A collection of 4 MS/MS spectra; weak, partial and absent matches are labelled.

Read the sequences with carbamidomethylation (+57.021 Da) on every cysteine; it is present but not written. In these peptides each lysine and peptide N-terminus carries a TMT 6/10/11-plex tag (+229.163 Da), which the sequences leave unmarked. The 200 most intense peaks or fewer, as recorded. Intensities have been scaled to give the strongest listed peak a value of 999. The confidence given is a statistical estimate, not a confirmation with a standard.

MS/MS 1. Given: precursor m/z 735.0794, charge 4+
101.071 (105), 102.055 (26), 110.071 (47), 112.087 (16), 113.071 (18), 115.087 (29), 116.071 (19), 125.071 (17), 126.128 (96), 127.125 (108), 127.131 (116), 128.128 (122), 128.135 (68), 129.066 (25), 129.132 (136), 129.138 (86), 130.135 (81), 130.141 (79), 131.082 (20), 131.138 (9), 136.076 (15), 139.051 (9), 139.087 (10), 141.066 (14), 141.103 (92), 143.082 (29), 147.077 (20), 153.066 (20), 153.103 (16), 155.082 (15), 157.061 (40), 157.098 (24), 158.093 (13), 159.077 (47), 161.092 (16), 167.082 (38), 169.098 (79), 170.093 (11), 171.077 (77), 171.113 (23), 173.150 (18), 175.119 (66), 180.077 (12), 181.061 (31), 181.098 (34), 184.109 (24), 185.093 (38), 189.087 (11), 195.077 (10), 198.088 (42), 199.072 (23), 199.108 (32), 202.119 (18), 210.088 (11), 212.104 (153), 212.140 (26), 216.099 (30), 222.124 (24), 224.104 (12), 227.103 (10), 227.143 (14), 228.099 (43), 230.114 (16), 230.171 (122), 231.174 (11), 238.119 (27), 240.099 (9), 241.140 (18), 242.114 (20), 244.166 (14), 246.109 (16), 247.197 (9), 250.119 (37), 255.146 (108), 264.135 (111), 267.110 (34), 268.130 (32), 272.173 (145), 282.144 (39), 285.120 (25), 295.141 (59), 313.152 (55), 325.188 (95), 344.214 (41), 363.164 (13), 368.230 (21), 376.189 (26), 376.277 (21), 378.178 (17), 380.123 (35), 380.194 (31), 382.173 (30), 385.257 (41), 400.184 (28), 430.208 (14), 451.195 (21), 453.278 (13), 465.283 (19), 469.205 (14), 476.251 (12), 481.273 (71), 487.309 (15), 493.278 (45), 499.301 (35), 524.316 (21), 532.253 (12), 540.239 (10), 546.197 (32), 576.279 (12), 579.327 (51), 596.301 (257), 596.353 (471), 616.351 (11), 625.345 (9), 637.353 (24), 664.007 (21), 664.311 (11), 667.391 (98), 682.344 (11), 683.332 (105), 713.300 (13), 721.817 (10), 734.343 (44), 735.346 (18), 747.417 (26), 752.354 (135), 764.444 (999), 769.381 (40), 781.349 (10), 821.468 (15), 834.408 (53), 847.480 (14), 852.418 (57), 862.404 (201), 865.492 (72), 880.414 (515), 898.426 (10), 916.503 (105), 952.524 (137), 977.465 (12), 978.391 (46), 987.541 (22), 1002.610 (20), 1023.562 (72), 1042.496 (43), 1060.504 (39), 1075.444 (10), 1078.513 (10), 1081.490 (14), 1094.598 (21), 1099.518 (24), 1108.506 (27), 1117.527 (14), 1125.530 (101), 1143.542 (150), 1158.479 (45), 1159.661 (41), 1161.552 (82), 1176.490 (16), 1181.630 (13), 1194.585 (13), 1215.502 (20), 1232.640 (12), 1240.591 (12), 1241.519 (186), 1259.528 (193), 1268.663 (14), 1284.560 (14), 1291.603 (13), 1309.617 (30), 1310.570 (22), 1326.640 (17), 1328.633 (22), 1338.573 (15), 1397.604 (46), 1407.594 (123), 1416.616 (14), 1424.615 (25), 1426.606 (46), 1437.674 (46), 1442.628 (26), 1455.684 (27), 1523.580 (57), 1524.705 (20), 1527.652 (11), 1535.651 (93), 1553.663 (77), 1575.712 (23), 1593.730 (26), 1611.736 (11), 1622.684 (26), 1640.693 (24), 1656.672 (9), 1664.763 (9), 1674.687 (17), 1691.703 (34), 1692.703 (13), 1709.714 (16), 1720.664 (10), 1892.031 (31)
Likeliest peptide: NHDSS[+79.9663]QPT[+79.9663]TPSQSSAASTPAPNLPR 45%; or NHDSS[+79.9663]QPTT[+79.9663]PSQSSAASTPAPNLPR 40%
Measured neutral mass: 2936.288 Da
Ion assignments, assuming the first:
imm. Q	101.071
imm. H	110.071
imm. R-NH3	112.087
AA-CO internal	115.087
reporter ion	126.128
reporter ion	127.125
reporter ion	127.131
reporter ion	128.128
reporter ion	128.135
reporter ion	129.132
reporter ion	129.138
reporter ion	130.135
reporter ion	130.141
SA-CO internal	131.082
reporter ion	131.138
SA-H2O internal	141.066
PA-CO internal	141.103
AA internal	143.082
PS-CO internal	157.098
y1-NH3	158.093
SA internal	159.077
ST-CO internal	161.092
PS-H2O internal	167.082
PA internal	169.098
ST-H2O internal	171.077
TP-CO internal	171.113
y1	175.119
TP-H2O internal	181.098
PN-CO internal	184.109
PS internal	185.093
ST internal	189.087
SQ-H2O internal	198.088
TP internal	199.108
PN internal	212.104
SQ internal	216.099
SSA-H2O internal	228.099
SAA internal	230.114
tag ion	230.171
tag ion isotope	231.174
b2^2+	241.140
SSA internal	246.109
y2-NH3	255.146
y2	272.173
PSQ-H2O internal	295.141
PSQ internal	313.152
PNL internal	325.188
b1	344.214
y3-NH3	368.230
PT[+79.9663]T internal	380.123
PAPN internal	380.194
y3	385.257
PSQS internal	400.184
a2	453.278
b2	481.273
PAPNL internal	493.278
y4	499.301
y5-NH3	579.327
b3	596.301
y5	596.353
y6	667.391
b4	683.332
y7-NH3	747.417
b5-H3PO4	752.354
y7	764.444
y8-H2O	847.480
y8	865.492
b6-H3PO4	880.414
y9	952.524
b7-H3PO4	977.465
b6	978.391
y10	1023.562
b7	1075.444
y11	1094.598
b8-H3PO4	1158.479
y12	1181.630
b9-H3PO4	1259.528
y13	1268.663
b11-H2O	1523.580

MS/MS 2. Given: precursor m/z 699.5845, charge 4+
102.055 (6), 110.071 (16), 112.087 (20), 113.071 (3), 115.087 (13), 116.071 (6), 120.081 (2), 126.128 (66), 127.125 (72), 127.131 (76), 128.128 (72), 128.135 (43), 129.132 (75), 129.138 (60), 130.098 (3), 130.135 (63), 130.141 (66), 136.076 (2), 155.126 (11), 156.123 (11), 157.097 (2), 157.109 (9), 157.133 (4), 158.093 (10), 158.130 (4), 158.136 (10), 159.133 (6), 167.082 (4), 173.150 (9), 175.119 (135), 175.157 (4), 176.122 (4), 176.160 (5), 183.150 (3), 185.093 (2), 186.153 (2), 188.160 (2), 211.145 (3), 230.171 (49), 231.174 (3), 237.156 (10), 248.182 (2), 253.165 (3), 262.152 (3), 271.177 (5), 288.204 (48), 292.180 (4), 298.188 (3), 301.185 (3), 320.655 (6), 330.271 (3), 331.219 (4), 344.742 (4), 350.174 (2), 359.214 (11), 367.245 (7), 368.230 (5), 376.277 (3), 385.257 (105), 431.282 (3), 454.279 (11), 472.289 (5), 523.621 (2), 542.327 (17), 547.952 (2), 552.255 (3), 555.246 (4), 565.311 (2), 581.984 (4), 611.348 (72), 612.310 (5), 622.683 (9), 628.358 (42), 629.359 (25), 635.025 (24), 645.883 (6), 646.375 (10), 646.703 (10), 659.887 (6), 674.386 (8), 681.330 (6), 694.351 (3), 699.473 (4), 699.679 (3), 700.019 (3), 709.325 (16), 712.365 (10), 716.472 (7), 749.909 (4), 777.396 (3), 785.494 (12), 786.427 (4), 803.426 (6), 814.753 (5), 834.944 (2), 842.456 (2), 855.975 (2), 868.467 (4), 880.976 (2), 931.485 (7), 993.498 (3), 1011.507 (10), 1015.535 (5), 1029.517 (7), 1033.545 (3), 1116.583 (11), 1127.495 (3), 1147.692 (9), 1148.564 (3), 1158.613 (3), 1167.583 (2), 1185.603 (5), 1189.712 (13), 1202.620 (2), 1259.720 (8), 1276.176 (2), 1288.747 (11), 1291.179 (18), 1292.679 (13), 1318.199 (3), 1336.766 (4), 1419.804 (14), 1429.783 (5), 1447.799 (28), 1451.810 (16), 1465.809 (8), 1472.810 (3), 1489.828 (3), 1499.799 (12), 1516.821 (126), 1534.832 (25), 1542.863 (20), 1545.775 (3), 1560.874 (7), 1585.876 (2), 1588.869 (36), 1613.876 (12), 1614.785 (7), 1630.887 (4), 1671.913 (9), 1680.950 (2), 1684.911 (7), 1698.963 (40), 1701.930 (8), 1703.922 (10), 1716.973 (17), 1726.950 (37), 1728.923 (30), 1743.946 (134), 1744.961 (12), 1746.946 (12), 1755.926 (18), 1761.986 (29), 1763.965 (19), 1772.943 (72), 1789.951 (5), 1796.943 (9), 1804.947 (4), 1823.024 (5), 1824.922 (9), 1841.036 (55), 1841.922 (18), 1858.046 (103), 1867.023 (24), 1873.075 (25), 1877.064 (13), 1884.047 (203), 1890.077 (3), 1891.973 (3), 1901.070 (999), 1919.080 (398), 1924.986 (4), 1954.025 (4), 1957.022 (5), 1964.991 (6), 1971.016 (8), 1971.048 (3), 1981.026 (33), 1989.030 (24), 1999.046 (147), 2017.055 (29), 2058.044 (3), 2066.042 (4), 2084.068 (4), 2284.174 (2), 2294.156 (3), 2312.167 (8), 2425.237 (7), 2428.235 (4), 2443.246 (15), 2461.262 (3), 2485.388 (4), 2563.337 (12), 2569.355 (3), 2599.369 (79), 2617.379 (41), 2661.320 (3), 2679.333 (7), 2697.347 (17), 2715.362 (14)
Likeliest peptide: S[+79.9663]RSS[+79.9663]PSTDHYKQEASVELR 70%; or SRS[+79.9663]S[+79.9663]PSTDHYKQEASVELR 15%
From protein: Protein Shroom2 (SHROOM2, Q13796)
Organism: Homo sapiens
Measured neutral mass: 2794.309 Da
Ion assignments, assuming the first:
imm. E	102.055
imm. H	110.071
imm. R-NH3	112.087
reporter ion	126.128
reporter ion	127.125
reporter ion	127.131
reporter ion	128.128
reporter ion	128.135
reporter ion	129.132
reporter ion	129.138
reporter ion	130.135
reporter ion	130.141
imm. Y	136.076
y1-H2O	157.109
y1-NH3	158.093
y1	175.119
y1 isotope	176.122
tag ion	230.171
tag ion isotope	231.174
y2-NH3	271.177
y2	288.204
b3^2+	320.655
b3-H3PO4	542.327
b8-H3PO4^2+	555.246
a3	612.310
y6	674.386
b4-H3PO4	709.325
y11-NH3^2+	786.427
y7	803.426
y8	931.485
y9	1288.747
y10	1451.810
y11	1588.869
y13	1804.947
y14	1891.973
y15-H2O	1971.016
y15	1989.030
y16-H3PO4	2058.044

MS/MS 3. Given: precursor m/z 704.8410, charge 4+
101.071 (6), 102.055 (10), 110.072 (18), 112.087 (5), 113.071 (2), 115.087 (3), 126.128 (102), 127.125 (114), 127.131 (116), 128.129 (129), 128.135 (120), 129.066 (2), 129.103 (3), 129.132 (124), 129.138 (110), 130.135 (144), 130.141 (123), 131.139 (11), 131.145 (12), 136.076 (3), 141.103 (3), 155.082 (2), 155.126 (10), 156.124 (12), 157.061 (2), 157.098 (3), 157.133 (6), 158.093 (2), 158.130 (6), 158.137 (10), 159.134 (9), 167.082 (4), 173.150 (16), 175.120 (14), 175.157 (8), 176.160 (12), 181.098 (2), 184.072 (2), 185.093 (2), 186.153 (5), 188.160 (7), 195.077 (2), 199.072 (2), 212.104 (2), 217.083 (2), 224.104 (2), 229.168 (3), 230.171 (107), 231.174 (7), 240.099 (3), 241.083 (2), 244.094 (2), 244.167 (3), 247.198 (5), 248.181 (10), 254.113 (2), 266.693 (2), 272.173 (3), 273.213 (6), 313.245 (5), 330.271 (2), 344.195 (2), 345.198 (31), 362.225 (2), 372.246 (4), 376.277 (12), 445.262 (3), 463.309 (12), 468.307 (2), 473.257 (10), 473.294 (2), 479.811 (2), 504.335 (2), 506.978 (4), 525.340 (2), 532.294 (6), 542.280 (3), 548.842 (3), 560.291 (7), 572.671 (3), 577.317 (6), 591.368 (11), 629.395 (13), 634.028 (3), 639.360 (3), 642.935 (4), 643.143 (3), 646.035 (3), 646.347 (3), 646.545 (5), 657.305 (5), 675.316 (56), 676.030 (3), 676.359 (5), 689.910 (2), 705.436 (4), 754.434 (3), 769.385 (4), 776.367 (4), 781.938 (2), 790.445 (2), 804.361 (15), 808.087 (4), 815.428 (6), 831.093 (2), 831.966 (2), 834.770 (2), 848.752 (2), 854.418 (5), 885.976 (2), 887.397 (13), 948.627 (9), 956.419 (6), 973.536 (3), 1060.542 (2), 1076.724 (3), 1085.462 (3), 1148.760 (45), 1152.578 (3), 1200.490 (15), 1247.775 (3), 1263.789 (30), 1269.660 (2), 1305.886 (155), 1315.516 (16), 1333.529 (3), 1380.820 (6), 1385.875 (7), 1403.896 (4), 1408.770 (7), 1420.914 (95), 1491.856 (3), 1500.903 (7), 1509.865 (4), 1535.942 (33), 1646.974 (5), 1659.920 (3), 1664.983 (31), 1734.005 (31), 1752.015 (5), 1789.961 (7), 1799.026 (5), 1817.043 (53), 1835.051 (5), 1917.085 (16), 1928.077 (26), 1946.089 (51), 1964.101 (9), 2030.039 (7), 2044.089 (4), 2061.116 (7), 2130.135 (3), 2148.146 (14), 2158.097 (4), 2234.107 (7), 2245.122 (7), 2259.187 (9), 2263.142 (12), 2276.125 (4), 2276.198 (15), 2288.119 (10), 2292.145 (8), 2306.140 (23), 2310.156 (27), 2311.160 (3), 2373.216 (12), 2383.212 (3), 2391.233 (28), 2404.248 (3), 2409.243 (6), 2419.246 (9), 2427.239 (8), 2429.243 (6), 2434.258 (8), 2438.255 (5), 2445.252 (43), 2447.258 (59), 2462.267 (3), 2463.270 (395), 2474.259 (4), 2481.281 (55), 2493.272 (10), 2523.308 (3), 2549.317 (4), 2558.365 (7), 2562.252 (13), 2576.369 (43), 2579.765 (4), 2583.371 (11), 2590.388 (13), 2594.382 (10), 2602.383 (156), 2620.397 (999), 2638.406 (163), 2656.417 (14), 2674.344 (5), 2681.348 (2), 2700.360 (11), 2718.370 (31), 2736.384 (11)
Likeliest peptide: DQSDET[+79.9663]S[+79.9663]EDDKKQSK 99%
Modified residues: phosphorylation on T6 and phosphorylation on S7
From protein: Transcriptional regulator ATRX (ATRX, P46100)
Organism: Homo sapiens
Measured neutral mass: 2815.335 Da
Ion assignments:
imm. Q	101.071
imm. E	102.055
reporter ion	126.128
reporter ion	127.125
reporter ion	127.131
reporter ion	128.129
reporter ion	128.135
reporter ion	129.132
reporter ion	129.138
reporter ion	130.135
reporter ion	130.141
reporter ion	131.139
reporter ion	131.145
tag ion	230.171
tag ion isotope	231.174
b1	345.198
y1	376.277
a2	445.262
y2	463.309
b2	473.257
a3	532.294
b3-H2O	542.280
b3	560.291
y3	591.368
b4-H2O	657.305
b4	675.316
a5	776.367
b5	804.361
b6-H3PO4	887.397
y4	948.627
y5	1305.886
y6-NH3	1403.896
y6	1420.914
y7	1535.942
y8-H2O	1646.974
y8	1664.983
y9-H3PO4	1734.005

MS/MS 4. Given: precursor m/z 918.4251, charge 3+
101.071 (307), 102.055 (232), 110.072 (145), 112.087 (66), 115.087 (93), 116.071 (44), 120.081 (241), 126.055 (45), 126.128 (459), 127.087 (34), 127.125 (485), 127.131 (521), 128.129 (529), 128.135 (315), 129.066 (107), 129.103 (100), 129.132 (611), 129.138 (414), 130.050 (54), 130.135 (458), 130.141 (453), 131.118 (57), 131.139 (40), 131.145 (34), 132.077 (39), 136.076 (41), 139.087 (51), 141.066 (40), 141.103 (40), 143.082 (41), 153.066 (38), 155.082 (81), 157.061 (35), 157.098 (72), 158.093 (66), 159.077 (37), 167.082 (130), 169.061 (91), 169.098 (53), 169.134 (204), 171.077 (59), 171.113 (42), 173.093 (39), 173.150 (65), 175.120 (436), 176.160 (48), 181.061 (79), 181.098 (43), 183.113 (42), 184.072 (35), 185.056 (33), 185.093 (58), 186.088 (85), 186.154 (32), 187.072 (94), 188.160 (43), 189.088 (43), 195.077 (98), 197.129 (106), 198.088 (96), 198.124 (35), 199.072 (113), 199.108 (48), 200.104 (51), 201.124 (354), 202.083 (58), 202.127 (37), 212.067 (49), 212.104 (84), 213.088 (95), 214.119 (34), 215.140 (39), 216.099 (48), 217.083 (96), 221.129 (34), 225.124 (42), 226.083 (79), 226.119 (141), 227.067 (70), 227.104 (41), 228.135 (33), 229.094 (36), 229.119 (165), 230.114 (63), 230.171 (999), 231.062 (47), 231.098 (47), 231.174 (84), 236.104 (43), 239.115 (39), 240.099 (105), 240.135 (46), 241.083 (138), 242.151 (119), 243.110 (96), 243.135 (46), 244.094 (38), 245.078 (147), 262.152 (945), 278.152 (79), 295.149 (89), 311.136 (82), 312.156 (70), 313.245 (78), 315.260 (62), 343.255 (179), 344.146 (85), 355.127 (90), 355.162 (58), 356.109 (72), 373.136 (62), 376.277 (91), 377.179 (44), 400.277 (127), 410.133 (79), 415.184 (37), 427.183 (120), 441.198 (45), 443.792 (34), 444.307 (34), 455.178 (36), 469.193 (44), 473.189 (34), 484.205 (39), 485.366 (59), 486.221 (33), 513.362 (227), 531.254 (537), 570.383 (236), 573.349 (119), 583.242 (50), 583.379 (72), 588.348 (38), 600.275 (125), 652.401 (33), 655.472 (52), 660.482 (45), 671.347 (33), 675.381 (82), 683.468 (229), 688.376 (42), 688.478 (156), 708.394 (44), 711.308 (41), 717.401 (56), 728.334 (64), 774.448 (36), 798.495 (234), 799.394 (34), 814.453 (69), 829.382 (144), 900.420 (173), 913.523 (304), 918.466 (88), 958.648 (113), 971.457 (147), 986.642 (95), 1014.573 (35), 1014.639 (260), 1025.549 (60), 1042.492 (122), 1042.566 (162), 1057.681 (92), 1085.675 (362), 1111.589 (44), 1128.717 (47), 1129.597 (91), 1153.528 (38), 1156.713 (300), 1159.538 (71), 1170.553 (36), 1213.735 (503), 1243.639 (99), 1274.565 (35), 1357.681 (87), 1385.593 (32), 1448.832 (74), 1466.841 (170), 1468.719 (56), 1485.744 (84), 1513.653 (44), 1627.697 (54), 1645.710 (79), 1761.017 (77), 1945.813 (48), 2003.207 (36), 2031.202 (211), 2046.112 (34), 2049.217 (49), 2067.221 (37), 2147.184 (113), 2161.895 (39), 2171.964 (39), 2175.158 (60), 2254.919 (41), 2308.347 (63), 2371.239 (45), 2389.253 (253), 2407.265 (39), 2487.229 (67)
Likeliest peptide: LGLGLDDESNNQQAAATQS[+79.9663]PGDSR 99%
Modified residues: phosphorylation on S19
From protein: Histone acetyltransferase p300 (EP300, Q09472)
Organism: Homo sapiens
Measured neutral mass: 2752.253 Da
Ion assignments:
imm. Q	101.071
imm. E	102.055
imm. R-NH3	112.087
reporter ion	126.128
reporter ion	127.125
reporter ion	127.131
reporter ion	128.129
reporter ion	128.135
reporter ion	129.132
reporter ion	129.138
reporter ion	130.135
reporter ion	130.141
reporter ion	131.139
reporter ion	131.145
y1-NH3	158.093
y1	175.120
AAA internal	214.119
GLG internal	228.135
tag ion	230.171
tag ion isotope	231.174
y2	262.152
a1	315.260
b1	343.255
LDD internal	344.146
y3	377.179
b2	400.277
y8-H2O^2+	455.178
LDDE internal	473.189
a3	485.366
b3	513.362
y5	531.254
b4	570.383
y6-H3PO4	600.275
a5	655.472
b5	683.468
y7-H3PO4	728.334
b6	798.495
y8-H3PO4	829.382
y9-H3PO4	900.420
b7	913.523
y10-H3PO4	971.457
a8	1014.573
y11-H3PO4	1042.492
b8	1042.566
b9-H2O	1111.589
b9	1129.597
y12-H3PO4	1170.553
b10	1243.639
b11	1357.681
b12-NH3	1468.719
b12	1485.744

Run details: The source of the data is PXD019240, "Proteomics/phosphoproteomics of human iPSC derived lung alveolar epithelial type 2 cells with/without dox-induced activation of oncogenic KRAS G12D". The biological source of the sample is Homo sapiens. Proteins were cut into peptides with trypsin. Instrument for these spectra: Q Exactive HF-X. Where isotope peaks gave a fragment's charge, it was converted to its singly charged m/z.